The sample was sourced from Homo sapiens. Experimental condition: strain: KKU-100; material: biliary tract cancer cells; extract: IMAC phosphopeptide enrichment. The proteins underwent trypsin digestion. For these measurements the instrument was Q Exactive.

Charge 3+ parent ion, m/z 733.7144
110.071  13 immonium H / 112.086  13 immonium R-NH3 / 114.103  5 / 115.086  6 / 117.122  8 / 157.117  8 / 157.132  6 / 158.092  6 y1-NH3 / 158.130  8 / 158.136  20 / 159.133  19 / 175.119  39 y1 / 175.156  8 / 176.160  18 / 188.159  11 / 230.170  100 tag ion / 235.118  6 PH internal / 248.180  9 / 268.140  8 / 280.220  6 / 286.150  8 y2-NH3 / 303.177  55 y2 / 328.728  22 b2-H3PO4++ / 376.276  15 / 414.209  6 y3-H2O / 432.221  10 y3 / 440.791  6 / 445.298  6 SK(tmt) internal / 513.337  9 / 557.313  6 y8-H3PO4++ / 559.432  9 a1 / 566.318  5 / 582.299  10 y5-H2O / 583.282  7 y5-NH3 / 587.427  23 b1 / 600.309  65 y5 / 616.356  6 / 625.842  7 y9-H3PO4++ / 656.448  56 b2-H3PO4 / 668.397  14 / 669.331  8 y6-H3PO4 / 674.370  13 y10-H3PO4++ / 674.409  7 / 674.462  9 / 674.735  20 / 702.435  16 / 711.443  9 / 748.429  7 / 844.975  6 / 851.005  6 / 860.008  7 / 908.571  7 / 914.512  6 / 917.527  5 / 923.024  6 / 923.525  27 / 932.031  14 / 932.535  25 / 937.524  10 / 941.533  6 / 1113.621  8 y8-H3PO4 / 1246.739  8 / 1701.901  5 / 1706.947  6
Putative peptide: (tmt)-K(tmt)S(ph)PHSK(tmt)S(ph)PAEQR
Reliability: 0.98
Formula: C80[13C]12H156N23[15N]3O31P2 | Calculated monoisotopic mass: 2198.1219 Da | Error: -0.2 ppm | Bonds covered: 5 of 11 | Protein: Serine/threonine-protein kinase A-Raf (ARAF, P10398) | Protein positions: 268-279 | Organism: Homo sapiens | Order not shown by the fragments: S2-S7, P8-A9